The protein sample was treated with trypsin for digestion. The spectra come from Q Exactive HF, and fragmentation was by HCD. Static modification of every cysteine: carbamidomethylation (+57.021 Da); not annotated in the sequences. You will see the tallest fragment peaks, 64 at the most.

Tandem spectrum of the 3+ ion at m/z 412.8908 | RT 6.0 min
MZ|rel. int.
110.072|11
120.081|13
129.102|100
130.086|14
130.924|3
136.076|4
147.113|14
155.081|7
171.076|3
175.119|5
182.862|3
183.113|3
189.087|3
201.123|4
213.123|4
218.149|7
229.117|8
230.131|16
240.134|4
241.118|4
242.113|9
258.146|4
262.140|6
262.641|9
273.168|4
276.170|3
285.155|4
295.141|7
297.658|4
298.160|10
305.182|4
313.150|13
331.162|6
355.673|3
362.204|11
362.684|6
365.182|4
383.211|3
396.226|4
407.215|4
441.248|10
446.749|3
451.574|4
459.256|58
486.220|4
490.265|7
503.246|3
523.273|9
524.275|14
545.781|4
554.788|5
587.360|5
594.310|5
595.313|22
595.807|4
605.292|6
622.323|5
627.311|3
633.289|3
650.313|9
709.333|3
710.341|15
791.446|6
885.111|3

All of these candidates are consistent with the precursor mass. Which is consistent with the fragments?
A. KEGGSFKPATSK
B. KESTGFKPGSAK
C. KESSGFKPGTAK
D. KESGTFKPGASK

KESTGFKPGSAK, choice B. Count the b and y ions that match: 5 for A, 16 for B, 7 for C and 13 for D.

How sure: confident
Ion assignments: immonium F (120.081), y1-H2O (129.102), y1-NH3 (130.086), y1 (147.113), y2-NH3 (201.123), y2 (218.149), y5^2 (230.131), b2-H2O (240.134), b2-NH3 (241.118), internal PGS (242.113), b2 (258.146), y3 (305.182), internal PGSA (313.150), y4 (362.204), y8^2 (396.226), precursor-NH3^3 (407.215), y5-H2O (441.248), y9^2 (446.749), y5 (459.256), b5-NH3 (486.220), y10^2 (490.265), b5 (503.246), b11^2 (545.781), y11^2 (554.788), y6 (587.360), a6 (622.323), b6-NH3 (633.289), b6 (650.313), y8 (791.446)